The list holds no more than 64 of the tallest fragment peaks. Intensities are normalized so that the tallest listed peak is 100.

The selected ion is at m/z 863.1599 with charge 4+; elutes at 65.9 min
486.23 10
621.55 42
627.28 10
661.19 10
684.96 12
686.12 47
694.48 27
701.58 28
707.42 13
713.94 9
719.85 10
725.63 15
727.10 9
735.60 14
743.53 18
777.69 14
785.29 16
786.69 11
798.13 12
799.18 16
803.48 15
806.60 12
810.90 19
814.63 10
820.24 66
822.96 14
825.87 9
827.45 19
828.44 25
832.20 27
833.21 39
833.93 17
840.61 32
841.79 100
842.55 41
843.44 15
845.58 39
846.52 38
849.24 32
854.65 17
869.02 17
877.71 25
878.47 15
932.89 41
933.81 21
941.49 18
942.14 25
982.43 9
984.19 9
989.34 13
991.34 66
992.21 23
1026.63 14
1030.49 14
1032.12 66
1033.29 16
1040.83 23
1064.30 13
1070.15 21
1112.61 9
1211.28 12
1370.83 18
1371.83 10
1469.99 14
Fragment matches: [(1030.49, "y9"), (991.34, "y18++"), (661.19, "y18+++"), (1040.83, "y19++"), (832.20, "y22+++"), (1032.12, "y27+++"), (486.23, "b4"), (827.45, "b7"), (1112.61, "b9"), (621.55, "b10++"), (686.12, "b11++"), (735.60, "b12++"), (849.24, "y15++ or b14++"), (877.71, "y16++ or b15++"), (941.49, "y17++ or b16++")]
Proposed peptide: (+43.01)-AEIENNLEREEVVQGQTTAHQPQEGDDNKK
Conf.: leaning
Other possibilities: none
Observed mass: 3448.610 Da

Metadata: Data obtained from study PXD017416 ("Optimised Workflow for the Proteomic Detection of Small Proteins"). The sample originates from Bacillus subtilis subsp. subtilis str. 168. Conditions of this sample: strain: 168 trp+; material: cells; extract: Lys-C digest; method: LTQ Orbitrap Elite, CID. Tandem mass spectra were obtained by CID. Fragments were measured at unit resolution, so match them within 0.5 m/z.